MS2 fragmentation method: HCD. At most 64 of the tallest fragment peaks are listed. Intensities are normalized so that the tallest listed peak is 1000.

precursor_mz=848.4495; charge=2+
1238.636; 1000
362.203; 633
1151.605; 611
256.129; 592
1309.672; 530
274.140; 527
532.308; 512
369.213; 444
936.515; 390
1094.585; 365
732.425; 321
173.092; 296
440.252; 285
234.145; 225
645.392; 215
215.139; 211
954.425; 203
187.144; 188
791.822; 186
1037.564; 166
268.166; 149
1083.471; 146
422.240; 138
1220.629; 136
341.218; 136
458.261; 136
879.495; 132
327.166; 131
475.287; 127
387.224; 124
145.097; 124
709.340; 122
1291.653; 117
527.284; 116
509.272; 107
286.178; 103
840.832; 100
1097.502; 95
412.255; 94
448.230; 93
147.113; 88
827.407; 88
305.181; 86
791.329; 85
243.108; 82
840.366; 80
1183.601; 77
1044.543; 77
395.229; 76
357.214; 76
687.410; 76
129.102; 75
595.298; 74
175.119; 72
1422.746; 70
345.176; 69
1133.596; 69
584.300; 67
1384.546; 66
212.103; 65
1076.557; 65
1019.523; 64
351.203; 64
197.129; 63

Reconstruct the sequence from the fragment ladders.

The precursor m/z of 848.4495 at charge 2+ translates to a neutral mass of 1694.884 Da.

The y ladder begins at 19.018 (water plus a proton) and is read from the C-terminus:
y1 147.113: +128.095 = K
y2 234.145: +87.032 = S
y3 305.181: +71.036 = A
y4 362.203: +57.022 = G
y5 475.287: +113.084 = L/I
y6 532.308: +57.021 = G
y7 645.392: +113.084 = L/I
y8 732.425: +87.033 = S
y9 879.495: +147.070 = F
y10 936.515: +57.020 = G
y11 1037.564: +101.049 = T
y12 1094.585: +57.021 = G
y13 1151.605: +57.020 = G
y14 1238.636: +87.031 = S
y15 1309.672: +71.036 = A
y16 1422.746: +113.074 = L/I
From the last y ion to the whole peptide (MH+): 273.15 = a stretch that the mass alone does not identify

The b-ion series, read from the N-terminus, with a start of 1.007 (one proton):
b2 173.092: +172.085 = possibly A + T
b3 274.140: +101.048 = T
b4 387.224: +113.084 = L/I
b5 458.261: +71.037 = A

Reading, N- to C-terminus: [gap 172.085]TLASGGTGFSLGLGASK (unresolved stretches are given as masses). Read L as L or I.

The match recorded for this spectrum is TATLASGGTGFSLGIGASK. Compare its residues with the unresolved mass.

TA weighs 172.085, for the gap of 172.085.
The peptide's calculated mass is 1694.884 Da.

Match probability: 0.99
Annotation:
| m/z | ion |
|---|---|
| 147.113 | y1 |
| 234.145 | y2 |
| 305.181 | y3 |
| 362.203 | y4 |
| 475.287 | y5 |
| 532.308 | y6 |
| 645.392 | y7 |
| 732.425 | y8 |
| 879.495 | y9 |
| 440.252 | y9 2+ |
| 936.515 | y10 |
| 1037.564 | y11 |
| 1094.585 | y12 |
| 1151.605 | y13 |
| 1238.636 | y14 |
| 1309.672 | y15 |
| 1422.746 | y16 |
| 173.092 | b2 |
| 274.140 | b3 |
| 387.224 | b4 |
| 458.261 | b5 |
| 129.102 | y1-H2O |
| 345.176 | y4-NH3 |
| 1133.596 | y13-H2O |
| 1220.629 | y14-H2O |
| 1291.653 | y15-H2O |
| 256.129 | b3-H2O |
| 369.213 | b4-H2O |
| 527.284 | b6-H2O |
| 584.300 | b7-H2O |
| 145.097 | a2 |
| 187.144 | int. TL-CO |
| 197.129 | int. TL-H2O |
| 215.139 | int. TL |
| 268.166 | int. ATL-H2O |
| 286.178 | int. ATL |
| 341.218 | int. LGIG |
| 357.214 | int. ATLA |